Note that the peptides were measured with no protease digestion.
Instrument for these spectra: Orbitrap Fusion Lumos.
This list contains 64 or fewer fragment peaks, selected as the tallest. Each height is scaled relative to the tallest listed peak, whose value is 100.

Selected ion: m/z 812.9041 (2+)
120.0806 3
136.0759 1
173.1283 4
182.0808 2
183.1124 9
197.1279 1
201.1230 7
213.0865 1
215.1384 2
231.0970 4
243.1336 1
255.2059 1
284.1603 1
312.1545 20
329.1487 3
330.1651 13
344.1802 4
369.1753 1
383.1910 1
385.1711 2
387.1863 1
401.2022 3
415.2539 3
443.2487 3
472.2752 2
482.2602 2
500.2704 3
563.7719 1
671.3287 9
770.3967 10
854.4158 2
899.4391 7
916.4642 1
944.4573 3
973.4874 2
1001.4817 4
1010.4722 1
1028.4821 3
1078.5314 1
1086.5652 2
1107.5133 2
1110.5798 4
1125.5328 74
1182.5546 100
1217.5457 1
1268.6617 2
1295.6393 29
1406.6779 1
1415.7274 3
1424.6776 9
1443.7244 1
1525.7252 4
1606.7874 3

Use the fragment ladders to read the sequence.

The precursor at m/z 812.9041 with charge 2+ has a neutral mass of 1623.794 Da.

y series (read from the C-terminus; start 19.018, water plus a proton):
y1 182.0808: +163.0630 = Y
y2 329.1487: +147.0679 = F
y4 671.3287: +342.1800 = a gap (could be R + W, in either order)
y5 770.3967: +99.0680 = V
y6 899.4391: +129.0424 = E
y7 1028.4821: +129.0430 = E
y8 1125.5328: +97.0507 = P
y9 1182.5546: +57.0218 = G
y10 1295.6393: +113.0847 = L/I
y11 1424.6776: +129.0383 = E
y12 1525.7252: +101.0476 = T
Delta mass, final y ion to intact peptide (MH+): 99.08 = V

Series: b; read from: N-terminus; start: a proton (1.007):
b2 201.1230: +200.1157 = a gap (could be L/I + S, or T + V, in either order)
b3 330.1651: +129.0421 = E
b4 443.2487: +113.0836 = L/I
b5 500.2704: +57.0217 = G
b? 1110.5798: +610.3094 = an unresolved gap
b? 1443.7244: +333.1446 = a gap (could be F + W, in either order)
From the last b ion up to MH+ less water: 163.07 = Y

From b 1110.5798, y 671.3287 and the neutral mass: 156.10 = R
From b 1110.5798, y 329.1487 and the neutral mass: 186.08 = W

The assignment is VTELGPEEVRWFY, and calculation gives its mass as 1623.793 Da. Note that the steps do not separate L from I.

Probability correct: 0.99
Peak annotations: F immonium (120.0806) | Y immonium (136.0759) | a2 (173.1283) | y1 (182.0808) | b2-18 (183.1124) | b2 (201.1230) | internal TE-18 (213.0865) | internal EL-28 (215.1384) | internal TE (231.0970) | internal EL (243.1336) | b3-18 (312.1545) | y2 (329.1487) | b3 (330.1651) | internal TEL (344.1802) | internal TELG (401.2022) | a4 (415.2539) | b4 (443.2487) | a5 (472.2752) | b5-18 (482.2602) | b5 (500.2704) | y4 (671.3287) | y5 (770.3967) | y6 (899.4391) | y7-18 (1010.4722) | y7 (1028.4821) | y8-18 (1107.5133) | b10 (1110.5798) | y8 (1125.5328) | y9 (1182.5546) | y10 (1295.6393) | y11-18 (1406.6779) | a12 (1415.7274) | y11 (1424.6776) | b12 (1443.7244) | y12 (1525.7252)